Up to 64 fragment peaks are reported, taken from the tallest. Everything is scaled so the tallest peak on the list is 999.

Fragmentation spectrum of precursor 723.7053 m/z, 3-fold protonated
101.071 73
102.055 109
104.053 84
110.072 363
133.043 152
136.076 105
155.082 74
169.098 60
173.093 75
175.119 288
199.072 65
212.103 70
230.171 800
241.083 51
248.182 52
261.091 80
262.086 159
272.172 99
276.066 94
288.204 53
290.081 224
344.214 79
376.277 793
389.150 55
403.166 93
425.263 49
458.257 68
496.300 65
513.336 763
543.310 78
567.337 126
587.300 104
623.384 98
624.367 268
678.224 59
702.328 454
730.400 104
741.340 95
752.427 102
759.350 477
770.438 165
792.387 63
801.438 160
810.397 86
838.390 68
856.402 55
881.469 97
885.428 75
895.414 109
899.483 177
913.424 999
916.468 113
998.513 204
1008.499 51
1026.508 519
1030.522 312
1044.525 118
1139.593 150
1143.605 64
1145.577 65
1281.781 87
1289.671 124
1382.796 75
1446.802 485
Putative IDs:
* (tmt)-NNEDGPGLIMEEQHK(tmt) (confidence 99%)
Mods: a TMT 6/10/11-plex tag on the N-terminus and a TMT 6/10/11-plex tag on K15
Error: +0.1 ppm
Explained intensity: 70%
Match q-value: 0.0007
Observed mass: 2168.094 Da
Residues the ladder does not order: E12-Q13
Labelled peaks:
* 376.277 = y1
* 513.336 = y2
* 770.438 = y4
* 899.483 = y5
* 1030.522 = y6
* 1143.605 = y7
* 344.214 = b1
* 458.257 = b2
* 587.300 = b3
* 702.328 = b4
* 759.350 = b5
* 856.402 = b6
* 913.424 = b7
* 1026.508 = b8
* 1139.593 = b9
* 623.384 = y3-H2O
* 624.367 = y3-NH3
* 752.427 = y4-H2O
* 881.469 = y5-H2O
* 741.340 = b5-H2O
* 838.390 = b6-H2O
* 895.414 = b7-H2O
* 1008.499 = b8-H2O
* 885.428 = a7
* 998.513 = a8
* 155.082 = int(GP)
* 212.103 = int(GPG)
* 261.091 = int(ME)
* 101.071 = immonium Q
* 102.055 = immonium E
* 104.053 = immonium M
* 110.072 = immonium H
* 230.171 = cleaved tag

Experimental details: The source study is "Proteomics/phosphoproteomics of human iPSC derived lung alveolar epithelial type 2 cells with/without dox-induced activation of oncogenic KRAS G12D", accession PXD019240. The material is from Homo sapiens. Recorded for this sample: strain: iPSC line with NKX2-1 GFP and SFTPC tdTomato reporters; material: iPSC-derived alveolar epithelial type 2 cells; genotype: doxycycline-inducible KRAS G12D in AAVS1; extract: whole proteome; tmt mix: doxycycline vs vehicle. The protein sample was treated with trypsin for digestion. The instrument was Q Exactive HF-X. Fragment peaks have been charge-reduced to 1+ wherever their charge could be determined.